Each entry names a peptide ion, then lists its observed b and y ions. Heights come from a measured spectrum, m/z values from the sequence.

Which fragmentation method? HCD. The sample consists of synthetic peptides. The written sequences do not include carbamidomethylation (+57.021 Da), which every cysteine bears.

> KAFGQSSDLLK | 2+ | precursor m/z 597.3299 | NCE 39
	147.113 = 999 = y(1)
	200.139 = 206 = b(2)
	260.197 = 558 = y(2)
	347.208 = 176 = b(3)
	373.281 = 352 = y(3)
	404.229 = 29 = b(4)
	488.308 = 147 = y(4)
	532.288 = 118 = b(5)
	575.340 = 176 = y(5)
	619.320 = 59 = b(6)
	662.372 = 294 = y(6)
	706.352 = 29 = b(7)
	790.430 = 59 = y(7)
	821.379 = 676 = b(8)
	847.452 = 352 = y(8)
	934.463 = 176 = b(9)
	994.520 = 294 = y(9)
	1047.547 = 29 = b(10)
	1065.557 = 206 = y(10)

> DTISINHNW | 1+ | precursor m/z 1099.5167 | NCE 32
	217.082 = 130 = b(2)
	319.140 = 290 = y(2)
	330.166 = 160 = b(3)
	417.198 = 440 = b(4)
	456.199 = 999 = y(3)
	570.242 = 569 = y(4)
	644.325 = 100 = b(6)
	683.326 = 120 = y(5)
	770.358 = 300 = y(6)
	781.384 = 619 = b(7)
	883.442 = 80 = y(7)
	895.427 = 420 = b(8)
	984.490 = 100 = y(8)

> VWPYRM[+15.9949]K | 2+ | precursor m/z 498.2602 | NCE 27
	286.155 = 320 = b(2)
	355.686 = 500 = y(5)^2+
	448.726 = 120 = y(6)^2+
	613.313 = 20 = y(4)
	710.365 = 999 = y(5)

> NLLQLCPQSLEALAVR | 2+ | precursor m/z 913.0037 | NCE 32
	175.119 = 140 = y(1)
	228.134 = 350 = b(2)
	274.187 = 40 = y(2)
	341.218 = 370 = b(3)
	345.224 = 80 = y(3)
	458.309 = 30 = y(4)
	469.277 = 130 = b(4)
	529.346 = 90 = y(5)
	542.311 = 50 = y(10)^2+
	582.361 = 90 = b(5)
	622.327 = 40 = y(11)^2+
	658.388 = 70 = y(6)
	742.392 = 40 = b(6)
	771.472 = 50 = y(7)
	858.504 = 60 = y(8)
	1083.616 = 999 = y(10)
	1243.646 = 599 = y(11)
	1356.730 = 350 = y(12)
	1484.789 = 180 = y(13)

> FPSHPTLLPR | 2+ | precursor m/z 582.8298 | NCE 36
	175.119 = 100 = y(1)
	245.128 = 40 = b(2)
	272.172 = 70 = y(2)
	332.160 = 20 = b(3)
	348.724 = 20 = y(6)^2+
	417.253 = 130 = y(7)^2+
	469.219 = 50 = b(4)
	509.296 = 110 = y(9)^2+
	599.388 = 60 = y(5)
	696.440 = 999 = y(6)
	833.499 = 100 = y(7)
	920.531 = 200 = y(8)
	1017.584 = 20 = y(9)

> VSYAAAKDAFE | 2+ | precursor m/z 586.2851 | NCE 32
	148.060 = 679 = y(1)
	187.108 = 410 = b(2)
	295.129 = 280 = y(2)
	350.171 = 180 = b(3)
	421.208 = 120 = b(4)
	609.288 = 480 = y(5)
	680.325 = 490 = y(6)
	751.362 = 999 = y(7)
	806.404 = 140 = b(8)
	822.399 = 959 = y(8)
	877.441 = 360 = b(9)
	985.463 = 390 = y(9)
	1024.510 = 100 = b(10)
	1072.495 = 280 = y(10)

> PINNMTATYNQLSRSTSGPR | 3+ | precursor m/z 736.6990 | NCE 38
	175.119 = 299 = y(1)
	211.144 = 463 = b(2)
	259.140 = 41 = y(5)^2+
	272.172 = 51 = y(2)
	325.187 = 278 = b(3)
	329.193 = 72 = y(3)
	416.225 = 113 = y(4)
	439.230 = 134 = b(4)
	570.270 = 31 = b(5)
	601.815 = 124 = y(11)^2+
	604.305 = 196 = y(6)
	683.347 = 155 = y(12)^2+
	733.871 = 247 = y(13)^2+
	760.406 = 41 = y(7)
	769.390 = 546 = y(14)^2+
	819.913 = 865 = y(15)^2+
	847.438 = 41 = y(8)
	885.434 = 463 = y(16)^2+
	942.455 = 319 = y(17)^2+
	968.963 = 41 = b(18)^2+
	999.477 = 999 = y(18)^2+
	1056.019 = 185 = y(19)^2+

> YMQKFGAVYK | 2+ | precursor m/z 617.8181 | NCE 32
	147.113 = 669 = y(1)
	295.111 = 340 = b(2)
	310.176 = 929 = y(2)
	406.737 = 70 = y(7)^2+
	409.245 = 150 = y(3)
	423.170 = 260 = b(3)
	470.766 = 120 = y(8)^2+
	480.282 = 90 = y(4)
	536.286 = 569 = y(9)^2+
	537.303 = 410 = y(5)
	551.265 = 50 = b(4)
	684.372 = 999 = y(6)
	698.333 = 110 = b(5)
	755.354 = 30 = b(6)
	812.466 = 859 = y(7)
	826.392 = 180 = b(7)
	925.460 = 320 = b(8)
	940.525 = 729 = y(8)
	1071.566 = 180 = y(9)
	1088.523 = 80 = b(9)

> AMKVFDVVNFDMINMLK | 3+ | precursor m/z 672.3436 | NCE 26
	147.113 = 135 = y(1)
	260.197 = 81 = y(2)
	331.180 = 27 = b(3)
	375.206 = 27 = y(6)^2+
	396.210 = 81 = b(7)^2+
	430.248 = 81 = b(4)
	445.744 = 27 = b(8)^2+
	502.765 = 81 = b(9)^2+
	505.280 = 297 = y(4)
	563.275 = 81 = y(9)^2+
	576.299 = 108 = b(10)^2+
	577.317 = 108 = b(5)
	618.364 = 324 = y(5)
	692.344 = 297 = b(6)
	749.405 = 432 = y(6)
	791.412 = 999 = b(7)
	864.432 = 864 = y(7)
	890.480 = 351 = b(8)
	906.973 = 81 = y(15)^2+
	1004.523 = 216 = b(9)
	1011.500 = 459 = y(8)
	1125.543 = 621 = y(9)
	1266.619 = 27 = b(11)

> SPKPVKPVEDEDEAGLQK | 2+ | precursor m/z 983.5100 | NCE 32
	147.113 = 200 = y(1)
	185.092 = 350 = b(2)
	275.171 = 240 = y(2)
	313.187 = 400 = b(3)
	445.277 = 300 = y(4)
	509.308 = 300 = b(5)
	516.314 = 170 = y(5)
	637.403 = 150 = b(6)
	645.357 = 170 = y(6)
	729.360 = 170 = y(13)^2+
	789.886 = 160 = b(15)^2+
	827.420 = 450 = y(15)^2+
	891.468 = 360 = y(16)^2+
	1329.617 = 999 = y(12)
	1450.706 = 200 = b(13)
	1457.712 = 230 = y(13)
	1653.833 = 430 = y(15)
	1819.907 = 140 = b(17)

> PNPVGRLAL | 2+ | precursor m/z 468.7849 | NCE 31
	132.102 = 30 = y(1)
	212.103 = 360 = b(2)
	363.237 = 150 = y(7)^2+
	403.238 = 90 = b(8)^2+
	420.259 = 10 = y(8)^2+
	529.346 = 160 = y(5)
	628.414 = 110 = y(6)
	725.467 = 999 = y(7)
	839.510 = 140 = y(8)

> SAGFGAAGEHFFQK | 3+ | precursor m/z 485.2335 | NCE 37
	147.113 = 330 = y(1)
	159.076 = 999 = b(2)
	216.098 = 350 = b(3)
	275.171 = 150 = y(2)
	353.687 = 70 = y(5)^2+
	422.240 = 310 = y(3)
	443.196 = 100 = b(10)^2+
	446.719 = 160 = y(7)^2+
	482.238 = 220 = y(8)^2+
	517.756 = 90 = y(9)^2+
	546.267 = 160 = y(10)^2+
	562.262 = 20 = b(7)
	569.308 = 360 = y(4)
	590.265 = 60 = b(12)^2+
	619.801 = 30 = y(11)^2+
	648.312 = 10 = y(12)^2+
	706.367 = 340 = y(5)
	835.410 = 110 = y(6)
	892.431 = 330 = y(7)
	963.468 = 300 = y(8)
	1034.505 = 60 = y(9)
	1091.527 = 210 = y(10)

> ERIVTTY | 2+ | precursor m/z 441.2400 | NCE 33
	182.081 = 999 = y(1)
	283.129 = 260 = y(2)
	286.151 = 200 = b(2)
	384.177 = 10 = y(3)
	399.235 = 180 = b(3)
	498.303 = 370 = b(4)
	599.351 = 330 = b(5)
	700.399 = 280 = b(6)

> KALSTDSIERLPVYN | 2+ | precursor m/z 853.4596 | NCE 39
	133.061 = 799 = y(1)
	200.139 = 732 = b(2)
	296.124 = 999 = y(2)
	313.223 = 533 = b(3)
	400.255 = 200 = b(4)
	492.245 = 599 = y(4)
	551.299 = 533 = b(10)^2+
	616.330 = 400 = b(6)
	656.367 = 266 = b(12)^2+
	761.430 = 400 = y(6)
	1090.589 = 932 = y(9)
	1101.590 = 466 = b(10)
	1205.616 = 533 = y(10)
	1306.664 = 266 = y(11)
	1393.696 = 333 = y(12)